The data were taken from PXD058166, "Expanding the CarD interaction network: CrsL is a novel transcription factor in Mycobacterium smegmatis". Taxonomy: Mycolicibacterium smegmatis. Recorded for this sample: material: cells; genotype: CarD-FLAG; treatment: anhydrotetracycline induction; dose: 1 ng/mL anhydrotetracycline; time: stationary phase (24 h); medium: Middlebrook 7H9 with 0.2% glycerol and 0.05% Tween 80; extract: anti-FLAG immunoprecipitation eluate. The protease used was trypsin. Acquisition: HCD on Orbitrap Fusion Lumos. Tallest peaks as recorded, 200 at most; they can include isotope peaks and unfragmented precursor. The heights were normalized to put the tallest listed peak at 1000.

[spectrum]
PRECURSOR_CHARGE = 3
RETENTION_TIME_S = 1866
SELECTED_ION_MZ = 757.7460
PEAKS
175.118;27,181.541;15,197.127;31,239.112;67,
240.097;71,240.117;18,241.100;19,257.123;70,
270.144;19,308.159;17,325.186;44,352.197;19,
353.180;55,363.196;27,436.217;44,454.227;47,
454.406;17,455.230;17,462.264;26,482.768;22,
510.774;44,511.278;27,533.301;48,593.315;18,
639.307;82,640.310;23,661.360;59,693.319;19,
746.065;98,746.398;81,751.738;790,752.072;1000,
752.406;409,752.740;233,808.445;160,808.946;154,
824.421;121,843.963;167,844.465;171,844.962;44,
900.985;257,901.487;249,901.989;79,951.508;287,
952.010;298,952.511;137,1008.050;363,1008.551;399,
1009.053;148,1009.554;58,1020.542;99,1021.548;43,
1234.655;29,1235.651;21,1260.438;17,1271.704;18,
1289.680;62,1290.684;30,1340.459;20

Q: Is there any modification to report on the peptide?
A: No reportable modification.

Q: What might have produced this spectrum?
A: QQLTNAAVRPATPVYQAVSTR 99%

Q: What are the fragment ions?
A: 175.118 (y1+), 363.196 (y3+), 462.264 (y4+), 533.301 (y5+), 661.360 (y6+), 824.421 (y7+), 1020.542 (y9+), 510.774 (y9++), 1289.680 (y12+), 808.445 (y15++), 843.963 (y16++), 900.985 (y17++), 951.508 (y18++), 1008.050 (y19++), 257.123 (b2+), 239.112 (b2-H2O+), 240.097 (b2-NH3+), 352.197 (b3-H2O+), 353.180 (b3-NH3+), 454.227 (b4-NH3+), 639.307 (b6-NH3+), 482.768 (b9-H2O++), 1234.655 (b12-NH3+), 751.738 (precursor-H2O+++), 197.127 (internal-PV), 270.144 (internal-PAT), 240.117 (b2-H2O+ isotope), 241.100 (b2-NH3+ isotope), 455.230 (b4-NH3+ isotope), 511.278 (y9++ isotope), 640.310 (b6-NH3+ isotope), 752.072 (precursor-H2O+++ isotope), 752.406 (precursor-H2O+++ 2nd isotope), 752.740 (precursor-H2O+++ 3rd isotope), 808.946 (y15++ isotope), 844.465 (y16++ isotope), 844.962 (y16++ 2nd isotope), 901.487 (y17++ isotope), 901.989 (y17++ 2nd isotope), 952.010 (y18++ isotope), 952.511 (y18++ 2nd isotope), 1008.551 (y19++ isotope), 1009.053 (y19++ 2nd isotope), 1009.554 (y19++ 3rd isotope), 1021.548 (y9+ isotope), 1235.651 (b12-NH3+ isotope), 1290.684 (y12+ isotope)

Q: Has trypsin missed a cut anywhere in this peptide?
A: Count: 0.